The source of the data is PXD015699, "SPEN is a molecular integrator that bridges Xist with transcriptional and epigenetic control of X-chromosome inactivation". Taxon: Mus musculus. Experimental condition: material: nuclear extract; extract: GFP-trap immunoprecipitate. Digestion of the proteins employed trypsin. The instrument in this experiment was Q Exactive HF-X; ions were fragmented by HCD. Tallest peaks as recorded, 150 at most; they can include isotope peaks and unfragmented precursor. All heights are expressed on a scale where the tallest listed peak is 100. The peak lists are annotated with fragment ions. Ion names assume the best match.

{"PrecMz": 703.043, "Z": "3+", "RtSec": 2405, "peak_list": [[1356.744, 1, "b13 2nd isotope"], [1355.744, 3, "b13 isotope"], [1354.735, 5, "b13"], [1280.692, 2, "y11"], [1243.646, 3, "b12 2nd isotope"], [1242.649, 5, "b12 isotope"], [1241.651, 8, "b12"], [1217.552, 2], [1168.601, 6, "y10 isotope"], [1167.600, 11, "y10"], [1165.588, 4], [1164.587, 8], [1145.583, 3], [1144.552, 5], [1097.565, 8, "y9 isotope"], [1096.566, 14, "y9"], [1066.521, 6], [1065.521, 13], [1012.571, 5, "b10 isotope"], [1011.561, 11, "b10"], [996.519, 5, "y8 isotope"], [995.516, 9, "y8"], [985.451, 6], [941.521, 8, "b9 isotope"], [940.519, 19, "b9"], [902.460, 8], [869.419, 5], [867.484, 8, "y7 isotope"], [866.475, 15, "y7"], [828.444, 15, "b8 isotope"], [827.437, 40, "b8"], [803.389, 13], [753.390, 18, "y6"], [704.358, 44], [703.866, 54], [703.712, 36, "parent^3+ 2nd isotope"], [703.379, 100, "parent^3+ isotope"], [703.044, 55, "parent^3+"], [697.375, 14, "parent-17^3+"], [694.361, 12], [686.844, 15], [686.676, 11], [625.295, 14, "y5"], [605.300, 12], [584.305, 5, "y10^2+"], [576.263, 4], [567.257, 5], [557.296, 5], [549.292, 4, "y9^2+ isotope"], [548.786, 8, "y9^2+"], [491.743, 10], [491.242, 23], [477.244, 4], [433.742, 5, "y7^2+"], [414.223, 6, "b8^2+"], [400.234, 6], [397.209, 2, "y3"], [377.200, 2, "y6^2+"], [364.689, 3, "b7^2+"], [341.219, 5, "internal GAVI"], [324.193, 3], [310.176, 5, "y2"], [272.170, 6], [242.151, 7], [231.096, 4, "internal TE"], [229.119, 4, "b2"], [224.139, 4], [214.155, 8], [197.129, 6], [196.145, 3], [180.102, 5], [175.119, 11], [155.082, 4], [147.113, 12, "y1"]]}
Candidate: LDSQRGAVIATELKNNSYK
P(correct): 99%
Next best: nothing close
Chemical formula: C90H151N27O31
Calculated mass: 2106.1069 Da
Explained intensity: 60%
Bond coverage: 12 of 18
Taxon: Mus musculus
Order not fixed by the main ion series: L1-D2, S3-A7